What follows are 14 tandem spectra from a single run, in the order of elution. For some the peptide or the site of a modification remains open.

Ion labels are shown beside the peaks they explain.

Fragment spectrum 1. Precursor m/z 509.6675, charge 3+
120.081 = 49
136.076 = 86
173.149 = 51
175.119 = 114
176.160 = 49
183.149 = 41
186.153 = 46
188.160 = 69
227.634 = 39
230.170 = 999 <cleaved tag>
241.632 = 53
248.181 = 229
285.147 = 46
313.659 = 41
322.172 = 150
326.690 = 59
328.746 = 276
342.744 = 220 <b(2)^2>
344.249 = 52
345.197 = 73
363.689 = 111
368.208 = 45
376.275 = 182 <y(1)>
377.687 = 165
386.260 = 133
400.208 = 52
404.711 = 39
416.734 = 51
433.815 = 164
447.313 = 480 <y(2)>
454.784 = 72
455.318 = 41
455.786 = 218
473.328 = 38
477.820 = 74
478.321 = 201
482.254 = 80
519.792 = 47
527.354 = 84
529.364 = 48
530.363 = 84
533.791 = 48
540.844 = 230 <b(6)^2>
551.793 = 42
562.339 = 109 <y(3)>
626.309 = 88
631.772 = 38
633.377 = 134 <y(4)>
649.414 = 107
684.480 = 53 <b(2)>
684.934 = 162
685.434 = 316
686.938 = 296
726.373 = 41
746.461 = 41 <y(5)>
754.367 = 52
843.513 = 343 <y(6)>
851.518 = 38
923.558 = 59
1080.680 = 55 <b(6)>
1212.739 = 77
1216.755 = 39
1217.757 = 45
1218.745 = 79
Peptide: (+229.16)-PK(+229.16)PIADAK(+229.16) - 99%
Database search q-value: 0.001 | Stretches of unproven order: P1-K2

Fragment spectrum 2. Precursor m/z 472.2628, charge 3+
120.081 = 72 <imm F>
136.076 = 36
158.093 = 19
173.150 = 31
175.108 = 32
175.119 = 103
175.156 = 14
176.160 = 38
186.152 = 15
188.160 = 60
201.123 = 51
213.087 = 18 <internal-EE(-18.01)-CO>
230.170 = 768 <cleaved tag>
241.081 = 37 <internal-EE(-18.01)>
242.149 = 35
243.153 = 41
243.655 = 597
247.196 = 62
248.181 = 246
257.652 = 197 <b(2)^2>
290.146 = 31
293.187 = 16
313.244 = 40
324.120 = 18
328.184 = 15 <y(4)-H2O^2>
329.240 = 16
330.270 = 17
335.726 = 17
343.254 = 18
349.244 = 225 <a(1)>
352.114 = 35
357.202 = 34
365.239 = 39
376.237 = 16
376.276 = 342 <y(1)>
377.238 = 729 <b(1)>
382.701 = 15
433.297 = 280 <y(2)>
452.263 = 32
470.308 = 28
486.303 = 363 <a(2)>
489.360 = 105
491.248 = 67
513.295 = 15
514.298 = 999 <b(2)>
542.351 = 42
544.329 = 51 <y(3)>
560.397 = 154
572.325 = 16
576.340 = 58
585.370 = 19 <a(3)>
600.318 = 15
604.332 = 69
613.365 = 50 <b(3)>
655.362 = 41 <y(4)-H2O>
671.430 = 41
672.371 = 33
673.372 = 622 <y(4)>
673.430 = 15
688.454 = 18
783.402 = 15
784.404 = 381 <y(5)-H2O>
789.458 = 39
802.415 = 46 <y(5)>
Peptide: (+229.16)-FHVEEE(-18.01)GK(+229.16) - 60% / (+229.16)-FHVEE(-18.01)EGK(+229.16) - 30%
The doubt is over which residue is modified.

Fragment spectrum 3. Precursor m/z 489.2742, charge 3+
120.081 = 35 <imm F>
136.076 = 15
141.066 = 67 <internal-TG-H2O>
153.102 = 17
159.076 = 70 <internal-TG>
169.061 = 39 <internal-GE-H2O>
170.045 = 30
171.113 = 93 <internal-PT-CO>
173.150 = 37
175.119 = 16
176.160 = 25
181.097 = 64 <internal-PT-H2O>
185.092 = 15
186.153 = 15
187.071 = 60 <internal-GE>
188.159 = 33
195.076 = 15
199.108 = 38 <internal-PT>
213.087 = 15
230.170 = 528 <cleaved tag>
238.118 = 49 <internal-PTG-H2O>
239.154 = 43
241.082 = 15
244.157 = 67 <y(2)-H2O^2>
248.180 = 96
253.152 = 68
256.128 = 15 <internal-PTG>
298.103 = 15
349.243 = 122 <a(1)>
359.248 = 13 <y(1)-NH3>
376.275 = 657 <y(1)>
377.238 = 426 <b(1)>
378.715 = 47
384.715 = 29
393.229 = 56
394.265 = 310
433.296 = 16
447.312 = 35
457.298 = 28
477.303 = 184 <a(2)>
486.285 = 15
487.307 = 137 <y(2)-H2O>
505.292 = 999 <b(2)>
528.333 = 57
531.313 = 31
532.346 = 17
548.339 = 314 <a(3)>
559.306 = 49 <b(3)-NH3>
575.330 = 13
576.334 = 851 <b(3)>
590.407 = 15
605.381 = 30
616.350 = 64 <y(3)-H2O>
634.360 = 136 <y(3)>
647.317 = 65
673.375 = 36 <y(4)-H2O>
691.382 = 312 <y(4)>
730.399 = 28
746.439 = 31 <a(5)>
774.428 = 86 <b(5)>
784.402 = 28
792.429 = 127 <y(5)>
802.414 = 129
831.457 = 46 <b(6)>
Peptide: (+229.16)-FQAPTGEEK(+229.16) with an M+1 precursor - 99%
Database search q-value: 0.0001 | Stretches of unproven order: none

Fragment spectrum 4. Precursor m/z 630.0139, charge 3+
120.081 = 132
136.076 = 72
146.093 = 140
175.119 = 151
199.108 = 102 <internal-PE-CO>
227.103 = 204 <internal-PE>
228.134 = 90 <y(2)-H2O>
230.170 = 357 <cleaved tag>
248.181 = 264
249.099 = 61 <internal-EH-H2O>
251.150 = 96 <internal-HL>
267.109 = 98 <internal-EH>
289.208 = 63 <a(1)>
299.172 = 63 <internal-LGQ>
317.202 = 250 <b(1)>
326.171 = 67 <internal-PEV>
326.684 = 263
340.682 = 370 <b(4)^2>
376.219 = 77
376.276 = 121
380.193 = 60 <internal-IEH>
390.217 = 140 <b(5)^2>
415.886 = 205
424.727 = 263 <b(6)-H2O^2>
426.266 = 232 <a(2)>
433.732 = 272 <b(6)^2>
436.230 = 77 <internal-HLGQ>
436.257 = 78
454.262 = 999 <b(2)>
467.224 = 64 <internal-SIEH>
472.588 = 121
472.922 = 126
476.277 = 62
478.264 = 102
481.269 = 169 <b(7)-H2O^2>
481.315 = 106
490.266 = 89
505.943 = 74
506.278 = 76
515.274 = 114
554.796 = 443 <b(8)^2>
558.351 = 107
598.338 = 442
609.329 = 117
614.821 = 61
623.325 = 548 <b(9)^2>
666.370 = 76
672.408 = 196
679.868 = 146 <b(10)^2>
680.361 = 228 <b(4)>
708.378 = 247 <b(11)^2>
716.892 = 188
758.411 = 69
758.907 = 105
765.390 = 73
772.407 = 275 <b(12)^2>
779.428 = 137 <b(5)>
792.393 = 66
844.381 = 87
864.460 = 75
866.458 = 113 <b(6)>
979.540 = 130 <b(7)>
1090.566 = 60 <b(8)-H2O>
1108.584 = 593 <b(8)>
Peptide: (+229.16)-SHPEVSIEHLGQVVQ - 90%
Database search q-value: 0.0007 | Stretches of unproven order: P3-E4, V13-Q15

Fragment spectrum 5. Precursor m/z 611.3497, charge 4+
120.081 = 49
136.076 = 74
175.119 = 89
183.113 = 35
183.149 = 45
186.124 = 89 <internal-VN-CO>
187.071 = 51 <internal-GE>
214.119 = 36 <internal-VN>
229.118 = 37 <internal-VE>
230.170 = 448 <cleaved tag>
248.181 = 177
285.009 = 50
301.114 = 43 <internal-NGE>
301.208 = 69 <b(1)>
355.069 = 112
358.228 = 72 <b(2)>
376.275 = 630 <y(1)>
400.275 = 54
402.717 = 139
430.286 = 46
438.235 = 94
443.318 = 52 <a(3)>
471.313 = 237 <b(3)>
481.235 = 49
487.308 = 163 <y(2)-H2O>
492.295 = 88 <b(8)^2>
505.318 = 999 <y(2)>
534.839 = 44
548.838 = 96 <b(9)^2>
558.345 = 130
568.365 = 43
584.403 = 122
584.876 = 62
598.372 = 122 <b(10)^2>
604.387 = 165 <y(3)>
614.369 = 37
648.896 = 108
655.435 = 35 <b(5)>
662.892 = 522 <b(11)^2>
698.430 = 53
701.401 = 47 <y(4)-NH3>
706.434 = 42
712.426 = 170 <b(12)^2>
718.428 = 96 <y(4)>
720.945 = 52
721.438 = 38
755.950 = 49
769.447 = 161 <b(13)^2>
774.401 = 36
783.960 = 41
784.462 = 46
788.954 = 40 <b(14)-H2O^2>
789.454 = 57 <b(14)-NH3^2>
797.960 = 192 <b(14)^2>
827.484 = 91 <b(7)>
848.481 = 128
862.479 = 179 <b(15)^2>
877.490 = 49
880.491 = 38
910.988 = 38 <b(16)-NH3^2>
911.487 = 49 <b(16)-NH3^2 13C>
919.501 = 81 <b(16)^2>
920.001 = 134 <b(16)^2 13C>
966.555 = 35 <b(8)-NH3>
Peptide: (+229.16)-AGLLAGDRLVEVNGENVEK(+229.16) with an M+1 precursor - 99%
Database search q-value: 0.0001 | Stretches of unproven order: L4-A5, G6-D7

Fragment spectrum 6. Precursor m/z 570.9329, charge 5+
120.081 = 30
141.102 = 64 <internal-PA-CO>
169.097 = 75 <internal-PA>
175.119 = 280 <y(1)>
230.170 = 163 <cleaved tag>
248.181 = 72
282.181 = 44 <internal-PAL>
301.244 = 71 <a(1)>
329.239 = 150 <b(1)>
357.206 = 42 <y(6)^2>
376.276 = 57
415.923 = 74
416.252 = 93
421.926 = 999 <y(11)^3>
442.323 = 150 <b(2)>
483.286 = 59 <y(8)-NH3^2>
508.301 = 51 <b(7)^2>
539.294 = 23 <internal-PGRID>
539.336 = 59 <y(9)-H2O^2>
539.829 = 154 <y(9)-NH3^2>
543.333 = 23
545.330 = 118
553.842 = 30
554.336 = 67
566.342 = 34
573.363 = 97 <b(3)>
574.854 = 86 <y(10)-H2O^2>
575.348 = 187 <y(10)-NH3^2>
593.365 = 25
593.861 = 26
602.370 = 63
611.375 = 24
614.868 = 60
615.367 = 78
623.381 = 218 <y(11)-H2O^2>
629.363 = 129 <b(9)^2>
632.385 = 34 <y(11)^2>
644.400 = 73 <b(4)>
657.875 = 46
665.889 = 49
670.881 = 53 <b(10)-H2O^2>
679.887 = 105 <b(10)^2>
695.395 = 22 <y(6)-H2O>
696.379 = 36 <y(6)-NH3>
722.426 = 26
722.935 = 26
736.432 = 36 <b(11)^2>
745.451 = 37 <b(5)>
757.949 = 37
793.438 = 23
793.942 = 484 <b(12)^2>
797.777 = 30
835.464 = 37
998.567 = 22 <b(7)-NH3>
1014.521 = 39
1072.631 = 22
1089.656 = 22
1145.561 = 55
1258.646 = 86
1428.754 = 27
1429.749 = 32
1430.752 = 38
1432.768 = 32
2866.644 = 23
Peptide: (+229.16)-VIMATNRIETLDPALIRPGRIDR with an M+1 precursor - 99%
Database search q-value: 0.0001 | Stretches of unproven order: N6-R7, I8-E9, P13-R17, P18-D22

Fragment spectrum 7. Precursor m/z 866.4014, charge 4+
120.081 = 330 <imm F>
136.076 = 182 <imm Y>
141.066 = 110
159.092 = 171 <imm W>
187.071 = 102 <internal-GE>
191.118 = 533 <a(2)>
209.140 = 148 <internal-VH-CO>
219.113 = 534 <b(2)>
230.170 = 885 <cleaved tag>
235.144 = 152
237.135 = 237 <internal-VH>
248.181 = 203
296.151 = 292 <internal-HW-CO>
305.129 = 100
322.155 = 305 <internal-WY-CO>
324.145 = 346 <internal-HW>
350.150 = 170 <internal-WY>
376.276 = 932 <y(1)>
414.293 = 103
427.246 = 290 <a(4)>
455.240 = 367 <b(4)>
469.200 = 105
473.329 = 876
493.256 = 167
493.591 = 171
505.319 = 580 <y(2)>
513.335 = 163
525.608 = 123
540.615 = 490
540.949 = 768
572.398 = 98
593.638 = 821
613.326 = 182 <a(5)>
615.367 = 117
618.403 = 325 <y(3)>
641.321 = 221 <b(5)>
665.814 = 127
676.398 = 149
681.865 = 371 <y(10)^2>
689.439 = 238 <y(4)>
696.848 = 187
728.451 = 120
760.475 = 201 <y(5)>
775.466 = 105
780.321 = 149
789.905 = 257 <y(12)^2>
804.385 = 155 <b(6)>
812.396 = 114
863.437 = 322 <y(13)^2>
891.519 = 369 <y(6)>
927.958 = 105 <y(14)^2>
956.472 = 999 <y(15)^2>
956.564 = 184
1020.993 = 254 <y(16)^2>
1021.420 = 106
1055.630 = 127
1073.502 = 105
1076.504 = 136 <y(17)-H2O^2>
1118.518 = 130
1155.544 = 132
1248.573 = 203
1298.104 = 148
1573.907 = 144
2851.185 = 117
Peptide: AFVHWYVGEGM(+15.99)EEGEFSEAREDMAALEK(+229.16) - 99%
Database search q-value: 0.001 | Stretches of unproven order: A1-F2, V3-H4, V7-E12, S17-E18, A19-D22

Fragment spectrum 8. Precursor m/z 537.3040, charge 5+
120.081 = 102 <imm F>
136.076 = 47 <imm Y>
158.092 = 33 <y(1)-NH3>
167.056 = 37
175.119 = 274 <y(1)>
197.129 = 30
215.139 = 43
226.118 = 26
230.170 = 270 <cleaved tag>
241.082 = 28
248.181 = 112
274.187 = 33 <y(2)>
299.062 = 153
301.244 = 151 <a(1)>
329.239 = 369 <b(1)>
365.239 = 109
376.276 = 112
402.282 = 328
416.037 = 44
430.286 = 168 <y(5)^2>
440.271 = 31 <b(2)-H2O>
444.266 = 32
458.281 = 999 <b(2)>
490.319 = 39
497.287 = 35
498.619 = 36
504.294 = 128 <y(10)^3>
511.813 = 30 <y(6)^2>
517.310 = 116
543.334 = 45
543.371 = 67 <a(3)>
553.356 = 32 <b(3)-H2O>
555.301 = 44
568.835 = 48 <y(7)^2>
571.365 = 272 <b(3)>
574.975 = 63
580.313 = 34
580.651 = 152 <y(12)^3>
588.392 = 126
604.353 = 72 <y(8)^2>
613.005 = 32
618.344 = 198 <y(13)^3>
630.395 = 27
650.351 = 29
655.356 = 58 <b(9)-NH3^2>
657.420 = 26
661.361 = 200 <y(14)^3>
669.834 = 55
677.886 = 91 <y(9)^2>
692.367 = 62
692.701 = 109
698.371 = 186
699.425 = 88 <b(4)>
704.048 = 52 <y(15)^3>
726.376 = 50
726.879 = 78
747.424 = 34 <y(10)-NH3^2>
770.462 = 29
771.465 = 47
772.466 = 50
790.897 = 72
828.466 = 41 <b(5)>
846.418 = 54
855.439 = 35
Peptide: (+229.16)-VELQELNDRFANYIDK(+229.16)VR with an M+2 precursor - 98%
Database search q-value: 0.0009 | Stretches of unproven order: N7-D8, I14-K16

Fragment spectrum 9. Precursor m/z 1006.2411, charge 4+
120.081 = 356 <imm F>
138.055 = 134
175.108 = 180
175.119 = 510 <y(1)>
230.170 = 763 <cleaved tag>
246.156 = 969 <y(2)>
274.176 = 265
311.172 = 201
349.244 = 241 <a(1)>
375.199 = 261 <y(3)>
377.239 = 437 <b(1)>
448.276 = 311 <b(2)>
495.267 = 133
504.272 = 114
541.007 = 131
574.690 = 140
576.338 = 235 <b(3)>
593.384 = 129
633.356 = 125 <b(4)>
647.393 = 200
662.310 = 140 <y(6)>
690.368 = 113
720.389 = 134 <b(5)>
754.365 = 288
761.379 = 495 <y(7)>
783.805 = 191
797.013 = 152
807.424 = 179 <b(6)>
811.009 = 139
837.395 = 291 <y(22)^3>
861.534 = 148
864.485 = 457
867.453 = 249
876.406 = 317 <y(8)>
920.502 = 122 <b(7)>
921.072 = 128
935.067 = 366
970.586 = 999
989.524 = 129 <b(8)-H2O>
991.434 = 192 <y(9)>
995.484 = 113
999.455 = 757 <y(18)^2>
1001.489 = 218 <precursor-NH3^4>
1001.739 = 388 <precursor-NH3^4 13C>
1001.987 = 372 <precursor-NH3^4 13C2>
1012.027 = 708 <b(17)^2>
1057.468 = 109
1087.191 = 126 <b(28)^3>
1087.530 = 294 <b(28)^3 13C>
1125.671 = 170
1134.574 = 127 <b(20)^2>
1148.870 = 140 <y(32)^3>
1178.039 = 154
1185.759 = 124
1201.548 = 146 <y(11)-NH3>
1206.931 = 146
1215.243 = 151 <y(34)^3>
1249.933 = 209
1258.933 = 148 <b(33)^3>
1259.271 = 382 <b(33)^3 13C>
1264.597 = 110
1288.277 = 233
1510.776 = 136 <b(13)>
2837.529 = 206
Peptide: (+229.16)-FAQGSSLSFAAVDRLQDSGTFQC(+57.02)VARDDVTGEEAR with an M+2 precursor - 99%
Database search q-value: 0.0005 | Stretches of unproven order: S8-D13, R14-D17, S18-T20, F21-R26, T30-E32

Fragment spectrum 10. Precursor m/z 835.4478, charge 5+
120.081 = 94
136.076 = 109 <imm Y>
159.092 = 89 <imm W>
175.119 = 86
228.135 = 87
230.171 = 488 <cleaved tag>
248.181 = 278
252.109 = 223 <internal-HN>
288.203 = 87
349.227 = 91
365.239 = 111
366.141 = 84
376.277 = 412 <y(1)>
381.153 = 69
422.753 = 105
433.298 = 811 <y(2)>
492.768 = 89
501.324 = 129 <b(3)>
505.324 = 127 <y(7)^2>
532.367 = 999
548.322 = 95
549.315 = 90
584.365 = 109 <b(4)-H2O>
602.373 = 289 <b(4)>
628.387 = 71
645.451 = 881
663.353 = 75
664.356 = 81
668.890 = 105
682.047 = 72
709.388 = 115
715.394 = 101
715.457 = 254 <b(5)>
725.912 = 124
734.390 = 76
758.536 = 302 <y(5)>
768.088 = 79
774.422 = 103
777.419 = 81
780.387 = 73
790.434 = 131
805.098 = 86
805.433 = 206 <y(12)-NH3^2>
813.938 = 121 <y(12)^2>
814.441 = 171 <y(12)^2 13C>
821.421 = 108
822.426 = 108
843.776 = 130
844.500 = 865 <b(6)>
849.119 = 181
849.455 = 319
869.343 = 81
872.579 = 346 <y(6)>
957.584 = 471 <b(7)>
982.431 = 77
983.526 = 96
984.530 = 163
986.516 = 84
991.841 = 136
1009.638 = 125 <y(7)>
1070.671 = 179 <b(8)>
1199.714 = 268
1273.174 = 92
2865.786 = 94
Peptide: (+229.16)-GTITLELLK(+229.16)HN(+0.98)EAYTWTNPTC(+57.02)C(+57.02)VHNVIIGK(+229.16) with an M+2 precursor - 45% / (+229.16)-GTITLELLK(+229.16)HNEAYTWTN(+0.98)PTC(+57.02)C(+57.02)VHNVIIGK(+229.16) with an M+2 precursor - 40%

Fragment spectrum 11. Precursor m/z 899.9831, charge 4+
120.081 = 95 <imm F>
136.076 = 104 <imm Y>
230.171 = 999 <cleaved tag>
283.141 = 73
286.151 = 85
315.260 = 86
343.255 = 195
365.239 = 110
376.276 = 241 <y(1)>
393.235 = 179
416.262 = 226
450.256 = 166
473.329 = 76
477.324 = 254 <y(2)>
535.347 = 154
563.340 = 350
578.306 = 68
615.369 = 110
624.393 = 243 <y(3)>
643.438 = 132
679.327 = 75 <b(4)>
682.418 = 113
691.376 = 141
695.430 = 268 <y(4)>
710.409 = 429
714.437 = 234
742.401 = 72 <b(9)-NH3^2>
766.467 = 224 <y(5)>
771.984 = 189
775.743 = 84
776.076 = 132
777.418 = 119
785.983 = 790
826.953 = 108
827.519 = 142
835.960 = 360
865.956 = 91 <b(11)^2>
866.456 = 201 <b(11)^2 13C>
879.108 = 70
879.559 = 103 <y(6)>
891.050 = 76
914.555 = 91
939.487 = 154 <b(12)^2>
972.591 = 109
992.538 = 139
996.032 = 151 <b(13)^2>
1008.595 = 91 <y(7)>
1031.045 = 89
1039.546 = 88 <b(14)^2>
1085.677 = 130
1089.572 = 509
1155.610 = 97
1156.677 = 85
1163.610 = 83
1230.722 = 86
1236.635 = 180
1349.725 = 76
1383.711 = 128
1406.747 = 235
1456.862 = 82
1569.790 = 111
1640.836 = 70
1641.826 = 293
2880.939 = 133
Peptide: (+229.16)-DGYNYTLSK(+229.16)TEFLSFM(+15.99)NTELAAFTK(+229.16) with an M+2 precursor - 85% / (+229.16)-DGYNYTLSK(+229.16)TEFLSFM(+15.99)N(+0.98)TELAAFTK(+229.16) with an M+1 precursor - 5%
The extra dalton could be deamidation or an isotope peak.
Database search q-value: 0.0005 | Stretches of unproven order: D1-N4, Y5-E11, F15-T18

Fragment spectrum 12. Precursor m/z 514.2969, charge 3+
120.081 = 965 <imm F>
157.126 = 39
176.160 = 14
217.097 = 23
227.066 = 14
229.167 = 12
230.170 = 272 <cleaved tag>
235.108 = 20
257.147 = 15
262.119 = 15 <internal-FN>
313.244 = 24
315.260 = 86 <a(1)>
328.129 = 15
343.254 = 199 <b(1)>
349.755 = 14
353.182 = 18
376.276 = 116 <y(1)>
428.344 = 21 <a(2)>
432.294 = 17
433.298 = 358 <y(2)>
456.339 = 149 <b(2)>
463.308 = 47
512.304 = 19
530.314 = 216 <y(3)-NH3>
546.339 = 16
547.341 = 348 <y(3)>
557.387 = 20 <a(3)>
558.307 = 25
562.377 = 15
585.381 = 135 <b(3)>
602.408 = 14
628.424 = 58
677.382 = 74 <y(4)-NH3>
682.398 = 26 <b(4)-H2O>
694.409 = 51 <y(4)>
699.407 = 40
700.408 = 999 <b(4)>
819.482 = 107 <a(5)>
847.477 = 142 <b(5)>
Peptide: (+229.16)-LLQ(+0.98)DFFNGK(+229.16) - 99%
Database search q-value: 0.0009 | Stretches of unproven order: none

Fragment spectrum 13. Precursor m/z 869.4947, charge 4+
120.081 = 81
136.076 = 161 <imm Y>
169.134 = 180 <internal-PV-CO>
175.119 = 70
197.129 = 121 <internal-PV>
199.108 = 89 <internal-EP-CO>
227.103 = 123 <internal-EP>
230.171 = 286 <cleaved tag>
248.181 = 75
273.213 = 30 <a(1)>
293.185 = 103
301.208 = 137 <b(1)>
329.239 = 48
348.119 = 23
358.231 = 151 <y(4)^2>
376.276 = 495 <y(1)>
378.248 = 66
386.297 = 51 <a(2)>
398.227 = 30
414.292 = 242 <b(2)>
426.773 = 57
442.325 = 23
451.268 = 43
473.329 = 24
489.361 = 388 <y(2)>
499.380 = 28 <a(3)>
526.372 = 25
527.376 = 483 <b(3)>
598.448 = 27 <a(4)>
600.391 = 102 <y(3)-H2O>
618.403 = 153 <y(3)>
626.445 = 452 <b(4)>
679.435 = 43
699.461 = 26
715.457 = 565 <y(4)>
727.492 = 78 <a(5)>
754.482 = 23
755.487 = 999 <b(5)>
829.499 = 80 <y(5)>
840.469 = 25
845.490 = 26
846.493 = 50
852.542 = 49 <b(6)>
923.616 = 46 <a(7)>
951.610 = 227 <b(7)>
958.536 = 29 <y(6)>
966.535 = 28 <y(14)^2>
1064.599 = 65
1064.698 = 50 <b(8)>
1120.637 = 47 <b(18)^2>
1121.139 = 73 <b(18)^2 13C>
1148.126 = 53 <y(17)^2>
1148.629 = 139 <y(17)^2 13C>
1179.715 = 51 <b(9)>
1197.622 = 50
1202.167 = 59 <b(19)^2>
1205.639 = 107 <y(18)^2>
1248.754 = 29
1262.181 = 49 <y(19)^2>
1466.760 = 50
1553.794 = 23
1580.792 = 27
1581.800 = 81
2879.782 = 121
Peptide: (+229.16)-ALLVEPVIN(+0.98)SYLLAERDLYLENPEIK(+229.16) with an M+1 precursor - 90%
Stretches of unproven order: S10-L12, L13-L18

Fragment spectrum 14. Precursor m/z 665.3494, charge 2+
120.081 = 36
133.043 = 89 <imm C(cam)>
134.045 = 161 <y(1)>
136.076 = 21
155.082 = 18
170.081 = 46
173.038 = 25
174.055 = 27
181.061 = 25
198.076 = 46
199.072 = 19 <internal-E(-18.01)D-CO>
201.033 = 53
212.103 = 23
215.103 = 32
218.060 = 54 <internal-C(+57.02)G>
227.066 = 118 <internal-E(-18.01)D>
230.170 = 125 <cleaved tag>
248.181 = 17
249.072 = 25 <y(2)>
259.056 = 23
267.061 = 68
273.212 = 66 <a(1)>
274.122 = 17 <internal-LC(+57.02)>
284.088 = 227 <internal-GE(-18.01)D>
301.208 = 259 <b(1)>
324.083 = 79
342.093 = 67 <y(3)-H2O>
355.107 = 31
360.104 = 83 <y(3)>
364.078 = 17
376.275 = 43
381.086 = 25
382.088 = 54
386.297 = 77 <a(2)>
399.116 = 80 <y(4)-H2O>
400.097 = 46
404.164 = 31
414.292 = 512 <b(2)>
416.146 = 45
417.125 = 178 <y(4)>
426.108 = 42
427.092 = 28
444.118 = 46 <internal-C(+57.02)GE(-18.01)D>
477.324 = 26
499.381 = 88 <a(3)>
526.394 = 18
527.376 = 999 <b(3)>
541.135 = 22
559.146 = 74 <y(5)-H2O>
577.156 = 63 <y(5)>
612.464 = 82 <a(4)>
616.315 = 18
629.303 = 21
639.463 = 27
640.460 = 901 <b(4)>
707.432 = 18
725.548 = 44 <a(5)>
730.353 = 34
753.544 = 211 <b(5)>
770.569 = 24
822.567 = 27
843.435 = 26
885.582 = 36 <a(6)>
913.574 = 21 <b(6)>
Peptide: (+229.16)-ALLLLC(+57.02)GE(-18.01)DD - 80% / (+229.16)-ALLLLC(+57.02)GED(-18.01)D - 10%
The doubt is over which residue is modified.

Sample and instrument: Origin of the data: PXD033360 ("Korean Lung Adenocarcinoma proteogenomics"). Sample source (organism): Homo sapiens. The sample: material: lung tissue; clinical group: never-smoker lung adenocarcinoma without EGFR or ALK alteration; extract: tryptic peptides, high-pH reversed-phase fraction, global proteome; fraction: 17. The digest was prepared with trypsin. Spectra from Q Exactive, fragmentation method HCD.